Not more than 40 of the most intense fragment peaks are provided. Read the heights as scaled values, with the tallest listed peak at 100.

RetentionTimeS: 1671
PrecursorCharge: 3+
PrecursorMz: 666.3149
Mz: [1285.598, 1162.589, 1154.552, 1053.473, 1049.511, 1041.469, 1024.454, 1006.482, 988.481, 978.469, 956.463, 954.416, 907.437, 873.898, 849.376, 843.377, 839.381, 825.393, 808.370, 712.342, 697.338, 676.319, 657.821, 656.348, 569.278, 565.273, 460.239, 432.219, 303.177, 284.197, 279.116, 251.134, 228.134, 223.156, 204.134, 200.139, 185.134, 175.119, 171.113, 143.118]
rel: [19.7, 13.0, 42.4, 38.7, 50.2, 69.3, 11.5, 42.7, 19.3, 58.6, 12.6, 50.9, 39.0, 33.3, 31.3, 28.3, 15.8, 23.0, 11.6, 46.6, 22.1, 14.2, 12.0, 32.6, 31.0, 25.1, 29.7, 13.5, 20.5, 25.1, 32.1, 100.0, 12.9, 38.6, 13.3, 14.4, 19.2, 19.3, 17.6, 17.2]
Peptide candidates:
1) HLADQFMLSEQQHEQR (near certain, 99%)
Elemental formula: C84H129N27O28S; Mass error: +0.4 ppm; Matched intensity: 42%; Bonds covered: 11 of 15; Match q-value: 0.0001
Annotation: 175.119 -> y1 | 223.156 -> a2 | 279.116 -> int(FM) | 303.177 -> y2 | 432.219 -> y3 | 565.273 -> b5 | 569.278 -> y4 | 697.338 -> y5 | 712.342 -> b6 | 808.370 -> y6-NH3 | 825.393 -> y6 | 843.377 -> b7 | 873.898 -> y14 2+ | 956.463 -> b8 | 1041.469 -> y8 | 1154.552 -> y9 | 1285.598 -> y10
Probable second peptide in the scan: GILAADESTGTIGK (2+), giving 171.113 -> b2 | 204.134 -> y2 | 284.197 -> b3 | 907.437 -> y9 | 978.469 -> y10 | 1049.511 -> y11 | 1162.589 -> y12

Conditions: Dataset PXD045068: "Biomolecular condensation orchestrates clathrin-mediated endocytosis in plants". Sample from Arabidopsis thaliana. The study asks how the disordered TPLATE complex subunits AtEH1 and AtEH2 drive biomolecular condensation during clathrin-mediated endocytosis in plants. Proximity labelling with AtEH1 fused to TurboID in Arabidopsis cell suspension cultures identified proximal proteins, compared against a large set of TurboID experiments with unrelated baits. Experimental condition: strain: PSB-D; material: cell suspension culture. Peptides were produced with trypsin as the protease. Measurements were performed with Q Exactive as the instrument.